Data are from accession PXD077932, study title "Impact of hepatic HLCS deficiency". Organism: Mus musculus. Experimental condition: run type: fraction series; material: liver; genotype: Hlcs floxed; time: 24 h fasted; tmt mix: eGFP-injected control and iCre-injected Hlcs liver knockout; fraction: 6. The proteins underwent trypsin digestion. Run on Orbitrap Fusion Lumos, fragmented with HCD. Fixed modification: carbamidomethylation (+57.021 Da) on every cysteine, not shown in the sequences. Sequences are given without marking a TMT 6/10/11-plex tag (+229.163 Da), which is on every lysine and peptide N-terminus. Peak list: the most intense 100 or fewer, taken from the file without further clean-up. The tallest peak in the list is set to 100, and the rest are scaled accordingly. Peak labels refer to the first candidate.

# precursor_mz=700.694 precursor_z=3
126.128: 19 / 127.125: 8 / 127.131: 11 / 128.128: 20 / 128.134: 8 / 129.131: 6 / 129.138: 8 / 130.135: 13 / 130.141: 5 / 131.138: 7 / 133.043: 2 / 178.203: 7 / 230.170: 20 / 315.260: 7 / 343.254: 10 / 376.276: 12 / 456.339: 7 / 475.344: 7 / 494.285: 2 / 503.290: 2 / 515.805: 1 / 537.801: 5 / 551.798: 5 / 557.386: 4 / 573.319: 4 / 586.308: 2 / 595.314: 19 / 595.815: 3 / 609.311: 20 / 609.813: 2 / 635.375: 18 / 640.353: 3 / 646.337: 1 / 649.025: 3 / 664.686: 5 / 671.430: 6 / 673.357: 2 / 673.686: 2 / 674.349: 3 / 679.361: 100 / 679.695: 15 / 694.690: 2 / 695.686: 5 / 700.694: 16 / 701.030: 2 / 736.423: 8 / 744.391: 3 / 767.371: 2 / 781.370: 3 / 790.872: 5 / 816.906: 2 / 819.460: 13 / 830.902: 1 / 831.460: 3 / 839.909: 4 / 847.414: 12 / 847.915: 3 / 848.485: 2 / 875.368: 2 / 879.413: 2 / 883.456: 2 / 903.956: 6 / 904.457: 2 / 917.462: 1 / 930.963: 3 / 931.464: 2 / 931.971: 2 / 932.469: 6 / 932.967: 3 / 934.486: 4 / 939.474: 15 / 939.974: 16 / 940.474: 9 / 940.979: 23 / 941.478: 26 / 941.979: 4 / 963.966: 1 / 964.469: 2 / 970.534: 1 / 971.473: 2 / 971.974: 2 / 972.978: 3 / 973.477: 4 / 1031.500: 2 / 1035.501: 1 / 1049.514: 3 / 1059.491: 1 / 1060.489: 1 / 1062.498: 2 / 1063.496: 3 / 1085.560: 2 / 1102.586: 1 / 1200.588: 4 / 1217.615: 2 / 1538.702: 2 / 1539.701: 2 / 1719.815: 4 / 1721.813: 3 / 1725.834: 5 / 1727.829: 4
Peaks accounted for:
y1	376.276
y2	475.344
y3	635.375
y4	736.423
y5	883.456
y12++	879.413
b1	343.254
b2	456.339
b3	557.386
b4	671.430
b5	831.460
b6++	494.285
b7	1102.586
b7++	551.798
b8	1217.615
b8++	609.311
y5-CH4SO	819.460
y6-CH4SO	934.486
y7-CH4SO	1049.514
y12-CH4SO++	847.414
b6-NH3	970.534
b7-NH3	1085.560
b8-NH3	1200.588
a1	315.260
prec-CH4SO+++	679.361
prec-H2O+++	694.690
prec+++	700.694
Imm-C(cam)	133.043
cleaved tag	230.170
tag reporter	126.128
tag reporter	127.125
tag reporter	127.131
tag reporter	128.128
tag reporter	128.134
tag reporter	129.131
tag reporter	129.138
tag reporter	130.135
tag reporter	130.141
tag reporter	131.138
b8++ isotope	609.813
prec-CH4SO+++ isotope	679.695
prec+++ isotope	701.030
y12-CH4SO++ isotope	847.915
Leading candidate: ILTNCRDDM[Oxidation]TCVK
Conf.: confident
Elemental formula: C80[13C]8H152N22[15N]2O28S3
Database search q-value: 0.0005
Protein's organism: Mus musculus
Cleavage: one end was not made by the enzyme
Residues whose order the peaks leave open: none